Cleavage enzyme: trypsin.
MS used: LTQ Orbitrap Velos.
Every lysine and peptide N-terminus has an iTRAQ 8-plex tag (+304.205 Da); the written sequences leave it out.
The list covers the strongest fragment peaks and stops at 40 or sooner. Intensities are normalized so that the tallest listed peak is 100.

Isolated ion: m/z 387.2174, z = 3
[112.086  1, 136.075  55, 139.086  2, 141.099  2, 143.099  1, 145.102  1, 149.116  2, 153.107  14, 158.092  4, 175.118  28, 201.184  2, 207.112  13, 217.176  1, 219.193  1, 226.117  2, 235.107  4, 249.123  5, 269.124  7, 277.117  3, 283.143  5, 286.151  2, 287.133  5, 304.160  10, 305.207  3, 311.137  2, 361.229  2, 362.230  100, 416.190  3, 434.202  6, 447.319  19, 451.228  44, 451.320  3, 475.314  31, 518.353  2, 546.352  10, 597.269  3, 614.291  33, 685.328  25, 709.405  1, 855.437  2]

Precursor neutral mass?
Neutral mass = 3 × (m/z − 1.00728) = 1158.630 Da.

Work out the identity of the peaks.
m/z 112.086: R-NH3 immonium
m/z 136.075: Y immonium
m/z 158.092: y1-NH3
m/z 175.118: y1
m/z 207.112: internal AY-CO
m/z 226.117: y3²⁺
m/z 235.107: internal AY
m/z 249.123: internal FE-CO
m/z 277.117: internal FE
m/z 283.143: internal YF-CO
m/z 286.151: y2-H2O
m/z 287.133: y2-NH3
m/z 304.160: y2
m/z 311.137: internal YF
m/z 362.230: b1
m/z 434.202: y3-NH3
m/z 447.319: a2
m/z 451.228: y3
m/z 475.314: b2
m/z 518.353: a3
m/z 546.352: b3
m/z 597.269: y4-NH3
m/z 614.291: y4
m/z 685.328: y5

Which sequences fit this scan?
GIAYFER
Confidence: confident, 99%
Other possibilities: nothing close

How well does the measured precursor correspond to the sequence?
That is an error of -3.1 ppm, since the calculated m/z is 387.2186.

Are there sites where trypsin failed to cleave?
There are none.